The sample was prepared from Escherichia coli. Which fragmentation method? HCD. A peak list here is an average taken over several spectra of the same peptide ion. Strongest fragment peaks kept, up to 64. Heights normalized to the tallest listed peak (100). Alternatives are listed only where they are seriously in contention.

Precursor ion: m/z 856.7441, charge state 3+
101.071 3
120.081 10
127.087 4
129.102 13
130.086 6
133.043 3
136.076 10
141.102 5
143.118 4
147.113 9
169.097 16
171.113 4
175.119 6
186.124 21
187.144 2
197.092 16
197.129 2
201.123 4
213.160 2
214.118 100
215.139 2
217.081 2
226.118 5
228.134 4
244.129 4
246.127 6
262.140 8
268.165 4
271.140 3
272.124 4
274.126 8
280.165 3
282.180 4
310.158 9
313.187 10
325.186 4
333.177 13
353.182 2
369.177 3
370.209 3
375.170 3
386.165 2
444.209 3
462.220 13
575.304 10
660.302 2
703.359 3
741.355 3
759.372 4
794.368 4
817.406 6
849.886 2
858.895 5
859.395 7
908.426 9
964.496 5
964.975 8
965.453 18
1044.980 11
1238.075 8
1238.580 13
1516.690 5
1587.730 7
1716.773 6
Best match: VNVGDTLCIVEAMKM(ox)MNQIEADK
Reliability: 0.35
Alternatives: VNVGDTLCIVEAMKMM(ox)NQIEADK [0.30]; VNVGDTLCIVEAM(ox)KMMNQIEADK [0.25]
Too few site-determining ions to place the modification firmly.
Species: Escherichia coli
Annotation for the leading candidate: 214.118 b2 | 186.124 a2 | 197.092 b2-NH3 | 129.102 y1-H2O | 462.220 y4 | 333.177 y3 | 575.304 y5 | 313.187 b3 | 147.113 y1 | 262.140 y2 | 817.406 y7 | 130.086 y1-NH3 | 272.124 VGD internal | 244.129 y2-H2O | 101.071 Q immonium | 703.359 y6 | 444.209 y4-H2O | 271.140 NVG internal | 370.209 b4 | 197.129 TL-H2O internal | 353.182 b4-NH3 | 187.144 TL-CO internal | 386.165 NVGD internal | 217.081 DT internal | 215.139 TL internal | 213.160 IV internal